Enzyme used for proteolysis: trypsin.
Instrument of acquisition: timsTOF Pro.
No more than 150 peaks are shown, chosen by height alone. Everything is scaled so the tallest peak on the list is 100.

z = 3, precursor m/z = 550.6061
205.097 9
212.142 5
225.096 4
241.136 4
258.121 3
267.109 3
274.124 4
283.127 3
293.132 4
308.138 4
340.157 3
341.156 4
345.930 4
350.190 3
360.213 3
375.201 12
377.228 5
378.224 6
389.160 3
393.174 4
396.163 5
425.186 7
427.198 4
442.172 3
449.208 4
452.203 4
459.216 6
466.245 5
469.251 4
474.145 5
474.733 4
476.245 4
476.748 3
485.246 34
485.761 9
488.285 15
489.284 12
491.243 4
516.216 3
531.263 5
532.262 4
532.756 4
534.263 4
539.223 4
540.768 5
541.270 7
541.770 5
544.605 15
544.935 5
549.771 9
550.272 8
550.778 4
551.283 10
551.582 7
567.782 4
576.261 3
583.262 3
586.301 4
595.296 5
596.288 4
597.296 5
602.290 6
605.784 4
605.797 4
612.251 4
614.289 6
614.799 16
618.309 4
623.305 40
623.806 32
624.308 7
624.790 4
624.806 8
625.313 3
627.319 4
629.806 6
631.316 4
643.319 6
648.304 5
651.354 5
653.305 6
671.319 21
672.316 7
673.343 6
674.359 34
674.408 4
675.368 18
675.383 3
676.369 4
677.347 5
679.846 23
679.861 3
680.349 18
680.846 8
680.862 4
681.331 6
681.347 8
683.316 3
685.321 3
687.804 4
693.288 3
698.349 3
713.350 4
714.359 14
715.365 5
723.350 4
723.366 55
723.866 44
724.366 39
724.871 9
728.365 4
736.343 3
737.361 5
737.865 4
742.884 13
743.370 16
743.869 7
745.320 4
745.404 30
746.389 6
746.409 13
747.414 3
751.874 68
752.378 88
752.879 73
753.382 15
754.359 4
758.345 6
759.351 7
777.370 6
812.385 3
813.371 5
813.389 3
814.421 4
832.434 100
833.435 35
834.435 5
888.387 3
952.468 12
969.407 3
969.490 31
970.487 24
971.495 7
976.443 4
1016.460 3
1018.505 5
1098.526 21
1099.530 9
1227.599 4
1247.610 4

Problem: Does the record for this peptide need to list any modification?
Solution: Nope.

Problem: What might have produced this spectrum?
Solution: FGSIFEHSAWIAER [0.99]

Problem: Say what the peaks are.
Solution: 832.43 = y7, 752.38 = y13^2 13C, 752.88 = y13^2 13C2, 751.87 = y13^2, 723.37 = y12^2, 723.87 = y12^2 13C, 623.31 = y10^2, 724.37 = y12^2 13C2, 833.44 = y7 13C, 674.36 = y5, 485.25 = y8^2, 623.81 = y10^2 13C, 969.49 = y8, 745.40 = y6, 970.49 = y8 13C, 679.85 = y11^2, 1098.53 = y9, 675.37 = y5 13C, 680.35 = y11^2 13C, 743.37 = y13-17^2, 614.80 = y10-17^2, 753.38 = y13^2 13C3, 544.61 = precursor-18^3, 488.29 = y4, 714.36 = y12-18^2, 746.41 = y6 13C, 952.47 = y8-17, 375.20 = y3, 205.10 = b2, 724.87 = y12^2 13C3, 1099.53 = y9 13C, 680.85 = y11^2 13C2, 624.81 = y10^2 13C3, 681.35 = y11^2 13C3, 971.50 = y8 13C2, 743.87 = y13-17^2 13C, 624.31 = y10^2 13C2, 614.29 = y10-18^2, 681.33 = b6, 834.44 = y7 13C2, 544.94 = precursor-18^3 13C, 540.77 = y9-18^2, 534.26 = b5-18, 225.10 = internal HS, 728.37 = y6-17, 976.44 = b9, 274.12 = b3-18, 814.42 = y7-18, 1227.60 = y10-18, 676.37 = y5 13C2, 476.25 = y8-18^2, 267.11 = internal EH, 476.75 = y8-18^2 13C, 747.41 = y6 13C2

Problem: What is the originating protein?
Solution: Parahox neighbor (EDS130_LOCUS34396, A0A815IXD8, Adineta ricciae), residues 320 to 333 (shared; other genes: 1).

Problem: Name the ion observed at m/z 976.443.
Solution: m/z 976.443, ion b9, the first 9 residues (FGSIFEHSA), charge 1+.

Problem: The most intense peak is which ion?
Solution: m/z 832.434, ion y7, the last 7 residues (SAWIAER), charge 1+.

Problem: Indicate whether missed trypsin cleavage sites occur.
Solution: Missed cleavages: none.